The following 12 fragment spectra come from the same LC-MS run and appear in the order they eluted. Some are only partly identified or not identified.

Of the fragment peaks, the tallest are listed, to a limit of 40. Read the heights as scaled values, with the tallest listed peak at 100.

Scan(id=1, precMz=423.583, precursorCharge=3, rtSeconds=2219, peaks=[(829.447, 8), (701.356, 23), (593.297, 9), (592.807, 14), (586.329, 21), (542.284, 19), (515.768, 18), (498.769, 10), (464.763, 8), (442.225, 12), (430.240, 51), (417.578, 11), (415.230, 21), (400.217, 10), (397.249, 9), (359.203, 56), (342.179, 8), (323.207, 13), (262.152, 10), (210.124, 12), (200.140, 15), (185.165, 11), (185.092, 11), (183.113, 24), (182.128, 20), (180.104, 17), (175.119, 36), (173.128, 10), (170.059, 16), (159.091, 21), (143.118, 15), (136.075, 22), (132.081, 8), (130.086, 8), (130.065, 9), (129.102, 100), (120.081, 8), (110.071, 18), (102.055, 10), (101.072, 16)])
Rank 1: TPLKKDE[Carbamidomethyl]KPR
How sure: very low, 25%
Could also be: TPLKKDEK[Carbamidomethyl]PR, very low, 10%
Same sequence; the site is what is uncertain.
Peak identities, assuming the first: 175.119 [y1] | 701.356 [y5] | 586.329 [y4] | 415.230 [y6(2+)] | 417.578 [precursor-H2O(3+)] | 829.447 [y6] | 342.179 [y5-H2O(2+)]

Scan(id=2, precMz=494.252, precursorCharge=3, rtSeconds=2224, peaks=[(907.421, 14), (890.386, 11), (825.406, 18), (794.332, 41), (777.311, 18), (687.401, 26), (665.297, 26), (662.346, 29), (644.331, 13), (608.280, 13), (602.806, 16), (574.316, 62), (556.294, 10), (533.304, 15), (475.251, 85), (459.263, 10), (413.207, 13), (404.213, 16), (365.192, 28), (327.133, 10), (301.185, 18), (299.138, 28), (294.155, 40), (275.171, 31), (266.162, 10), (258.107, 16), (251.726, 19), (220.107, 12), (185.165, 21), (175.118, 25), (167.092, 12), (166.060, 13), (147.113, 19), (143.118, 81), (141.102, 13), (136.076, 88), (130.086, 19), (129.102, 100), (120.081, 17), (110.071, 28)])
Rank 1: [Carbamidomethyl]-VHAENGELVAEGAK
How sure: low, 50%
Could also be: VH[Carbamidomethyl]AENGELVAEGAK, very low, 25%
Same sequence; the site is what is uncertain.
Peak identities, assuming the first: 129.102 [a1] | 475.251 [y5] | 574.316 [y6] | 794.332 [b7] | 294.155 [b2] | 275.171 [y3] | 110.071 [H immonium] | 365.192 [b3] | 665.297 [b6] | 687.401 [y7] | 147.113 [y1] | 130.086 [y1-NH3] | 777.311 [b7-NH3] | 258.107 [internal AEG] | 404.213 [y4] | 907.421 [b8] | 608.280 [b5] | 890.386 [b8-NH3] | 266.162 [a2]

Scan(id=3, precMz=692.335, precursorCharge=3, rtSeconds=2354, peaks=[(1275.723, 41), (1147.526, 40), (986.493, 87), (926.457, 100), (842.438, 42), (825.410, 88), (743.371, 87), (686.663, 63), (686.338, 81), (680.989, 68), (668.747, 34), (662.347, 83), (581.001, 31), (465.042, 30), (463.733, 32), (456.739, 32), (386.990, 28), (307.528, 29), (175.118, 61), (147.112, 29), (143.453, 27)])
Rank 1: [Carbamidomethyl]-TTRTPEVSGYTYEKTER
How sure: very low, 25%
Could also be: TTRTPE[Carbamidomethyl]VSGYTYEKTER, very low, 10%
Same sequence; the site is what is uncertain.
Peak identities, assuming the first: 926.457 [y7] | 825.410 [y6] | 986.493 [b9] | 743.371 [b6] | 662.347 [y5] | 686.338 [precursor-H2O(3+)] | 686.663 [precursor-NH3(3+)] | 175.118 [y1] | 842.438 [b7] | 463.733 [y7(2+)]

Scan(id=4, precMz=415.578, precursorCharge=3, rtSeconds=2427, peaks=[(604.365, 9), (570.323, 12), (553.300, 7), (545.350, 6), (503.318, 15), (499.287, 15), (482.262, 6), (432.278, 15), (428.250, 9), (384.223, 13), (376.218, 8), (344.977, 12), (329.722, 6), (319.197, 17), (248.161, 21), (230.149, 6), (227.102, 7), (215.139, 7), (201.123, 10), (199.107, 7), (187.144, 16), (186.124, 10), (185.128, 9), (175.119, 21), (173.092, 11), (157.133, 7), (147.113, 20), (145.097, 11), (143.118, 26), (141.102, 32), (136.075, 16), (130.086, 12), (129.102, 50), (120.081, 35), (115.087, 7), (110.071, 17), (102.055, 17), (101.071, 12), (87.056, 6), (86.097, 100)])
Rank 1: [Carbamidomethyl]-KLEAAATALATK
How sure: medium, 70%
Peak identities: 86.097 [L/I immonium] | 129.102 [y1-H2O] | 141.102 [b2-H2O(2+)] | 248.161 [y2] | 147.113 [y1] | 319.197 [y3] | 102.055 [E immonium] | 432.278 [y4] | 499.287 [b4] | 503.318 [y5] | 130.086 [y1-NH3] | 570.323 [b5] | 145.097 [internal AT-CO] | 173.092 [internal AT] | 186.124 [b1] | 604.365 [y6] | 185.128 [internal AL] | 428.250 [b3] | 553.300 [b5-NH3] | 157.133 [internal AL-CO] | 230.149 [y2-H2O] | 482.262 [b4-NH3]

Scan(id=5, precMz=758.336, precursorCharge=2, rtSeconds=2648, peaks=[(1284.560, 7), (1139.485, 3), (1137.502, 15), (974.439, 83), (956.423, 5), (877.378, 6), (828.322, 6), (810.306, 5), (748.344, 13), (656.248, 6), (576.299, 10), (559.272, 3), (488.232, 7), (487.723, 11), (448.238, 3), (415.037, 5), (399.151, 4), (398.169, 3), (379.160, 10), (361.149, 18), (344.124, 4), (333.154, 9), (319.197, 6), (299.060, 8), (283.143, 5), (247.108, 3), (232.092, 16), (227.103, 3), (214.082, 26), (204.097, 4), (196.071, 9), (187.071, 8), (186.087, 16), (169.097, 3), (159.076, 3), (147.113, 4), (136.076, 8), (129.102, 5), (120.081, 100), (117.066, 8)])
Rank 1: [Carbamidomethyl]-SSFYPEGDQETAK
How sure: medium, 70%
Peak identities: 120.081 [F immonium] | 974.439 [y9] | 214.082 [b2-H2O] | 361.149 [b3-H2O] | 232.092 [b2] | 1137.502 [y10] | 748.344 [y7] | 487.723 [y9(2+)] | 379.160 [b3] | 576.299 [y5] | 136.076 [Y immonium] | 187.071 [internal EG] | 117.066 [a1] | 1284.560 [y11] | 656.248 [internal PEGDQE] | 319.197 [y3] | 129.102 [y1-H2O] | 956.423 [y9-H2O] | 399.151 [internal PEGD] | 204.097 [a2] | 147.113 [y1] | 227.103 [internal PE] | 159.076 [internal EG-CO] | 448.238 [y4] | 398.169 [internal SFY] | 559.272 [y5-NH3]

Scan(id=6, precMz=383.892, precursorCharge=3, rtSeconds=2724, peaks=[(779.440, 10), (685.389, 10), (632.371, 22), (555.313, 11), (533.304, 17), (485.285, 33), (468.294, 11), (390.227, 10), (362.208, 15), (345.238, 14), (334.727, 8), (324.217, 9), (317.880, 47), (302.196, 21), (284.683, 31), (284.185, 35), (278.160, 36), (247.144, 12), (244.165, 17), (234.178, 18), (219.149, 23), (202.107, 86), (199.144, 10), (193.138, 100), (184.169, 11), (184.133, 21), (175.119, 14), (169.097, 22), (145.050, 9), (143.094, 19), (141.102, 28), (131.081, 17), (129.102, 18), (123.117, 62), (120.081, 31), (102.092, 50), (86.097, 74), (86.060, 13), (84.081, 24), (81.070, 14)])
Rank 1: no reliable match

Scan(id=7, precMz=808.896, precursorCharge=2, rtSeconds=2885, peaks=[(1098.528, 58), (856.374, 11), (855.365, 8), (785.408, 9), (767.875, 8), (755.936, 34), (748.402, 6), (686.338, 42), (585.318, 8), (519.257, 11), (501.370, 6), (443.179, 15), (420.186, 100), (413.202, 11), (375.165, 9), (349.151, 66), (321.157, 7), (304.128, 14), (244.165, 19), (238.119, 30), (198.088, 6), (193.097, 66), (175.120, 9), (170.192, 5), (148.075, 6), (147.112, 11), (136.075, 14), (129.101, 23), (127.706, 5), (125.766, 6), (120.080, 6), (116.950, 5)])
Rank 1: [Carbamidomethyl]-YQAVPSEVPSEEPK
How sure: medium, 75%
Peak identities: 420.186 [b3] | 193.097 [a1] | 349.151 [b2] | 1098.528 [y10] | 686.338 [y6] | 129.101 [y1-H2O] | 244.165 [y2] | 443.179 [internal PSEE] | 136.075 [Y immonium] | 147.112 [y1] | 519.257 [b4] | 413.202 [internal VPSE] | 785.408 [y7] | 321.157 [a2]

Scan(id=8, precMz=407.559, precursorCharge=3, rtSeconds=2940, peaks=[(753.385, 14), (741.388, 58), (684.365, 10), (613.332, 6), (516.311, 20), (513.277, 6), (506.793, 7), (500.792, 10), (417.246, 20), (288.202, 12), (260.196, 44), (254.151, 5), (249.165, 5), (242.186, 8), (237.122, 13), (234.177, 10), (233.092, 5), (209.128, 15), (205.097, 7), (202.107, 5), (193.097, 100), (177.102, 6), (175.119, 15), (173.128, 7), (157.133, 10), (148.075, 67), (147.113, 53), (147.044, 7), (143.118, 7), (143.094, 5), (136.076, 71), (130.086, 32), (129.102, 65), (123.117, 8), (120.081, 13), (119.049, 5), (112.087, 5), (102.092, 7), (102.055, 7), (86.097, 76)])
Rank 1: [Carbamidomethyl]-YGAIRDIDLK
How sure: very low, 30%
Peak identities: 193.097 [a1] | 86.097 [L/I immonium] | 136.076 [Y immonium] | 129.102 [y1-H2O] | 147.113 [y1] | 260.196 [y2] | 130.086 [y1-NH3] | 500.792 [y9(2+)] | 242.186 [y2-H2O] | 112.087 [R-NH3 immonium]

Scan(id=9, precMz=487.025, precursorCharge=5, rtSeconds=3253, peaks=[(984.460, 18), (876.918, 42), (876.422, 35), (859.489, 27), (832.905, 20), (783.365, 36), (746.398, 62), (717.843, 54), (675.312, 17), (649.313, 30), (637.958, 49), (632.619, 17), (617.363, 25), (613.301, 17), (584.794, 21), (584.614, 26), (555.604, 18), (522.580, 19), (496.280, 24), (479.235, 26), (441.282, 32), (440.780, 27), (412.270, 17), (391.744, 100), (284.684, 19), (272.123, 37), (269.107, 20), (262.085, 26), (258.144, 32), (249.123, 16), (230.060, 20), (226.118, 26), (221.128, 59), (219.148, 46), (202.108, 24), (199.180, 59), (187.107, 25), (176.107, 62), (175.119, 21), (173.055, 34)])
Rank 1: GDVFTC[Carbamidomethyl]SVMHEALH[Carbamidomethyl]NHYTQK
How sure: very low, 35%
Could also be: GDVFTC[Carbamidomethyl]SVMHEALHNH[Carbamidomethyl]YTQK, very low, 35%
Same sequence; the site is what is uncertain.
Peak identities, assuming the first: 717.843 [y11(2+)] | 637.958 [y15(3+)] | 876.918 [y14(2+) iso1] | 272.123 [b3] | 783.365 [y12(2+)] | 876.422 [y14(2+)] | 173.055 [b2] | 258.144 [y2-NH3] | 649.313 [y10(2+)] | 226.118 [y5(3+)] | 584.614 [y14(3+)] | 584.794 [y9(2+)] | 832.905 [y13(2+)] | 522.580 [y12(3+)] | 984.460 [y7] | 555.604 [y13(3+)]

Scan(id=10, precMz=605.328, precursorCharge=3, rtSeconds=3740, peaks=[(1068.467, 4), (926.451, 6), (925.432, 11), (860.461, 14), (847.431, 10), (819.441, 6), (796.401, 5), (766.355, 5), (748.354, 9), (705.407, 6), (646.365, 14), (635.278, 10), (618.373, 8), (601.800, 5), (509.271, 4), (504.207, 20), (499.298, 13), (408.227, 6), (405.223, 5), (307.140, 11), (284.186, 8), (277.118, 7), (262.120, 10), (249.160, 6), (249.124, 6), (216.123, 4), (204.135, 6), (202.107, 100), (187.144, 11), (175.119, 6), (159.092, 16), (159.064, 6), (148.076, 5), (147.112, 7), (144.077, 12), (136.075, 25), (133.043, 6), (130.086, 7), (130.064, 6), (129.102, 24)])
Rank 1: [Carbamidomethyl]-RYEEIVKEVSTYIK
How sure: very low, 20%
Could also be: RYEE[Carbamidomethyl]IVKEVSTYIK, very low, 10%; RYE[Carbamidomethyl]EIVKEVSTYIK, very low, 10%
Same sequence; the site is what is uncertain.
Peak identities, assuming the first: 136.075 [Y immonium] | 129.102 [y1-H2O] | 646.365 [y11-NH3(2+)] | 635.278 [b4] | 847.431 [b6] | 748.354 [b5] | 130.086 [y1-NH3] | 147.112 [y1] | 819.441 [a6]

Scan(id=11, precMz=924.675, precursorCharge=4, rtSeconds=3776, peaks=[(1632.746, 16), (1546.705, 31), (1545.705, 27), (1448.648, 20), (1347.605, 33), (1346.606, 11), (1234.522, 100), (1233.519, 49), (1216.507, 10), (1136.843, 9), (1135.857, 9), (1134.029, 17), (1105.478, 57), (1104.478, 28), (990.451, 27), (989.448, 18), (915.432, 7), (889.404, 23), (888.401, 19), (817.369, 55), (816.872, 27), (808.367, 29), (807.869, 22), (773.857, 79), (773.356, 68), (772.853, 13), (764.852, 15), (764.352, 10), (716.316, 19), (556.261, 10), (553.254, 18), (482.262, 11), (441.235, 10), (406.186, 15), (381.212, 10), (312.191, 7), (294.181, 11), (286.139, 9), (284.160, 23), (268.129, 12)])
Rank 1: no peptide assigned

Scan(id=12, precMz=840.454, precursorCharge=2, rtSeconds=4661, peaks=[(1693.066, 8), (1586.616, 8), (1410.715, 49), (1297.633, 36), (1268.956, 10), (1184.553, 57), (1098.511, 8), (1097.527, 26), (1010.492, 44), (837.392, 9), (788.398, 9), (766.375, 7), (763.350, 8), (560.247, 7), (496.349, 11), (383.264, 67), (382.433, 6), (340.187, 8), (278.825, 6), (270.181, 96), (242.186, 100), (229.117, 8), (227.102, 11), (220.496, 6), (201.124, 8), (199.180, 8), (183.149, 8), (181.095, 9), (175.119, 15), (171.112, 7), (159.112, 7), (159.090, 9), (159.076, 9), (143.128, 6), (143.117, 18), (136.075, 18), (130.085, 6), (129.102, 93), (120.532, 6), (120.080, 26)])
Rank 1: [Carbamidomethyl]-VLLLSSPGLEEFYR
How sure: very low, 30%
Peak identities: 242.186 [a2] | 270.181 [b2] | 129.102 [a1] | 383.264 [b3] | 1184.553 [y10] | 1410.715 [y12] | 1010.492 [y8] | 1297.633 [y11] | 1097.527 [y9] | 120.080 [F immonium] | 143.117 [internal GL-CO] | 136.075 [Y immonium] | 175.119 [y1] | 496.349 [b4] | 201.124 [internal LS] | 171.112 [internal GL]

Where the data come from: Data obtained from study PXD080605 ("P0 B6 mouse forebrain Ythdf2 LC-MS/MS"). In terms of species, the sample is from Mus musculus. The study identifies proteins that interact with the m6A reader Ythdf2 in newborn (P0) mouse forebrain, and asks how m6A loss changes these interactions. Forebrain lysates from Mettl14 Nestin-Cre conditional knockout and wild-type mice were immunoprecipitated with an anti-Ythdf2 antibody or with control IgG, and the bound proteins were analysed by LC-MS/MS. Sample details: strain: C57BL/6; material: forebrain; time: postnatal day 0; genotype: wild type; treatment: Ythdf2 antibody pull-down; extract: co-immunoprecipitation, in-gel digest. The digest was prepared with trypsin. The fragmentation method was HCD, and the measurements were made on Q Exactive Plus.